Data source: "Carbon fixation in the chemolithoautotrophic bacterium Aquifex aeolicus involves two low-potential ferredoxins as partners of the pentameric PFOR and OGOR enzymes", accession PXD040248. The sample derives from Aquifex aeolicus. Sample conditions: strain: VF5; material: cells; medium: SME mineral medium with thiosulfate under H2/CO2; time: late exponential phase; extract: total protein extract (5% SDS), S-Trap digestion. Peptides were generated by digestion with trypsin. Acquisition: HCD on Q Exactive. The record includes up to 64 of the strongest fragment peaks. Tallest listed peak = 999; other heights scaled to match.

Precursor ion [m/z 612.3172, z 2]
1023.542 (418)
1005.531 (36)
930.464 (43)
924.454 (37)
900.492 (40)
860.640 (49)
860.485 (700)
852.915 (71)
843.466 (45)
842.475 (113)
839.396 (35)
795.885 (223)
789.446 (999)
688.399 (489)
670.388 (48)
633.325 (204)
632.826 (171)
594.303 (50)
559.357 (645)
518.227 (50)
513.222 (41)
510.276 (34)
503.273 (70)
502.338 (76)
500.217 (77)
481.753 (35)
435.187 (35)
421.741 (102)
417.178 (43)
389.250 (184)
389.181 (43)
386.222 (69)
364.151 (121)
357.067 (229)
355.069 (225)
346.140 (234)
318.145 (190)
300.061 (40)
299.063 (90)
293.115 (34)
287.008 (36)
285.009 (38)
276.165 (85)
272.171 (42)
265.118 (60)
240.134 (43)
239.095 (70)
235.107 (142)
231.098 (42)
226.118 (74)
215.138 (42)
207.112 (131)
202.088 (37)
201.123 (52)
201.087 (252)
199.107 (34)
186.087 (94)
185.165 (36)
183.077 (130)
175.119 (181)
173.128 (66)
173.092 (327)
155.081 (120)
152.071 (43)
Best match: EAYATEGIITR (99%)
Modified residues: none; Chemical formula: C53H86N14O19; Monoisotopic mass: 1222.6194 Da; Error: +0.4 ppm; Intensity explained: 68%; Taxon: Aquifex aeolicus
Interpreted peaks: 173.092 -> a2; 175.119 -> y1; 183.077 -> b2-18; 201.087 -> b2; 202.088 -> b2 isotope; 207.112 -> int AY-28; 215.138 -> int IT; 231.098 -> int TE; 235.107 -> int AY; 276.165 -> y2; 346.140 -> b3-18; 364.151 -> b3; 386.222 -> y7-18^2+; 389.250 -> y3; 417.178 -> b4-18; 421.741 -> y8-18^2+; 435.187 -> b4; 502.338 -> y4; 503.273 -> y9-18^2+; 518.227 -> b5-18; 559.357 -> y5; 670.388 -> y6-18; 688.399 -> y6; 789.446 -> y7; 842.475 -> y8-18; 843.466 -> y8-17; 860.485 -> y8; 930.464 -> b9-18; 1005.531 -> y9-18; 1023.542 -> y9